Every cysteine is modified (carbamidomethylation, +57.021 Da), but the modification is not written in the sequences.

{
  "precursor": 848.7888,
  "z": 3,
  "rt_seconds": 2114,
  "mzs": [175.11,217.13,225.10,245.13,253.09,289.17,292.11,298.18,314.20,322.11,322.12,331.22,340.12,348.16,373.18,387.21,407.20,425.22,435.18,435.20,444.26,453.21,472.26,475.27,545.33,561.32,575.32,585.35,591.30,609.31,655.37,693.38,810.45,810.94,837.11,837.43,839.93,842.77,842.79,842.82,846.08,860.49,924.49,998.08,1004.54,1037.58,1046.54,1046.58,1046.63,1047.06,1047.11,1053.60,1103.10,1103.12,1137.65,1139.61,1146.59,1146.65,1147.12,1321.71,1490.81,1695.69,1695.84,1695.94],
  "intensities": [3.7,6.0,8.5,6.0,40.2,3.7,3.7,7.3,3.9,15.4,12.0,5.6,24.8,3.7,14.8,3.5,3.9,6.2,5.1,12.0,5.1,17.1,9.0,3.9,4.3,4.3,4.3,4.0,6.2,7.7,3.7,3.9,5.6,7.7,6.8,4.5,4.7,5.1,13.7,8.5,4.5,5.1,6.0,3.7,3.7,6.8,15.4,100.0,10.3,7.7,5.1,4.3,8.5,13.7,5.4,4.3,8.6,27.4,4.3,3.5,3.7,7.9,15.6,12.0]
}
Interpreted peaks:
| m/z | ion |
|---|---|
| 331.22 | y2 |
| 609.31 | y4 |
| 837.43 | y6 |
| 1321.71 | y12 |
| 810.94 | y15++ |
| 924.49 | y17++ |
| 1046.58 | y19++ |
| 1103.10 | y20++ |
| 253.09 | b2 |
| 340.12 | b3 |
| 453.21 | b4 |
| 314.20 | y2-NH3 |
| 591.30 | y4-H2O |
| 1037.58 | y19-H2O++ |
| 322.11 | b3-H2O |
| 435.20 | b4-H2O |
| 225.10 | a2 |
| 842.77 | parent-H2O+++ |
| 373.18 | internal-PFQ |
| 472.26 | internal-PFQV |
Candidate sequences:
1. DHSLPFQVISVAGTAIALDYDRR | high, 90%
Elemental formula: C113H178N32O35 | Theoretical neutral mass: 2543.3132 Da | Precursor mass error: +12.3 ppm | Explained intensity: 51% | Bond coverage: 9 of 22 | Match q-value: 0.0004 | Residues whose order the peaks leave open: D1-H2, P5-F6, Q7-V8, I9-V11, A12-A17, L18-D19, Y20-D21

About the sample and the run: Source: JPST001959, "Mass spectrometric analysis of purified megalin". Sample: Rattus rattus. Proteolysis was carried out with trypsin. Spectra were acquired on TripleTOF 5600.